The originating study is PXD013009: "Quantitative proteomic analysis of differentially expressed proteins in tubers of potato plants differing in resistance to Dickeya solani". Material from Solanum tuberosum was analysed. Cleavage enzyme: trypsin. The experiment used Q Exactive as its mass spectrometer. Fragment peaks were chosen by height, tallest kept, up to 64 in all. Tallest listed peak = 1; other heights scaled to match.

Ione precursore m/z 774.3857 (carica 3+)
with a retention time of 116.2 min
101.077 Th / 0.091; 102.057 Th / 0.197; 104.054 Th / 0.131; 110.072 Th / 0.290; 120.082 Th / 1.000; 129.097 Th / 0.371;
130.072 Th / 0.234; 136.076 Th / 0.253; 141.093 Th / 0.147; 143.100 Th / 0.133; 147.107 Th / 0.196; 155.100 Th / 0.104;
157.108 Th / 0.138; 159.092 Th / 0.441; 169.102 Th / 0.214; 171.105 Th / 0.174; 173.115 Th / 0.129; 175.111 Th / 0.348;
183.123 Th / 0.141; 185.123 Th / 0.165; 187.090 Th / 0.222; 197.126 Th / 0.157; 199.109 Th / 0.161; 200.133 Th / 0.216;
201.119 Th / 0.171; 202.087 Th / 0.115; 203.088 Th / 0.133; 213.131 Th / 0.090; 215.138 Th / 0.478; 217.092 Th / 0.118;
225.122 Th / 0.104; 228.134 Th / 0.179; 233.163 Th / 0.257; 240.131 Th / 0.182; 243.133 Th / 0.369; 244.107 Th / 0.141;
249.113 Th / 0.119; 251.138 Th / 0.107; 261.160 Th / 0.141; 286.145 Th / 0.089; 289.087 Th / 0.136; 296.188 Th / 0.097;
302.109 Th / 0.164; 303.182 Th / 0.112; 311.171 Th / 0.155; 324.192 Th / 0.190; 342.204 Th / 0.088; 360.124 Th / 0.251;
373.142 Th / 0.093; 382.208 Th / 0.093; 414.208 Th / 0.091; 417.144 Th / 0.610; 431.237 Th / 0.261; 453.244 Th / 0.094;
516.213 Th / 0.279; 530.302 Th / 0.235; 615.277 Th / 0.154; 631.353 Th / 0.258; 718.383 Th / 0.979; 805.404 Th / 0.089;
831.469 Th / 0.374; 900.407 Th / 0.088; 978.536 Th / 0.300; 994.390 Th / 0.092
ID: ELVADDAWLNSEFISTVQQR [80%] / ELVADDTWLNGEFISTVQQR [15%]
More than one sequence is compatible with the scan.
Measured neutral mass: 2320.135 Da
Explained peaks for the first candidate: 102.057: a1+, 120.082: F immonium, 157.108: y1-H2O+, 159.092: W immonium, 215.138: a2+, 225.122: b2-H2O+, 228.134: internal LN, 233.163: internal FI-CO, 243.133: b2+, 261.160: internal FI, 303.182: y2+, 324.192: b3-H2O+, 342.204: b3+, 414.208: y3-NH3+, 431.237: y3+, 530.302: y4+, 631.353: y5+, 718.383: y6+, 831.469: y7+, 900.407: b8+, 978.536: y8+